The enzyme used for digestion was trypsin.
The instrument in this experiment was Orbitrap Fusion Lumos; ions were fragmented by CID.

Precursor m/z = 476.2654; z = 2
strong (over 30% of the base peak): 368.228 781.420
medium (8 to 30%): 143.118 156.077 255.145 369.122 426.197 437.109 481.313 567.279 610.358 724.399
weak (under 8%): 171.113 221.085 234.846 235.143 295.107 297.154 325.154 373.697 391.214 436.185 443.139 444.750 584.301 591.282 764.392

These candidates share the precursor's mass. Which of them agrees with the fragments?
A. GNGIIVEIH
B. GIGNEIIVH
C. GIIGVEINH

Answer: B
Number of matched b and y ions: 2 for A, 10 for B and 4 for C.

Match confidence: 99%
Identified fragments: 781.420 -> y7; 368.228 -> y3; 610.358 -> y5; 481.313 -> y4; 143.118 -> a2; 567.279 -> b6-17; 156.077 -> y1; 255.145 -> y2; 724.399 -> y6; 171.113 -> b2; 391.214 -> y7(2+); 584.301 -> b6; 764.392 -> y7-17; 325.154 -> b4-17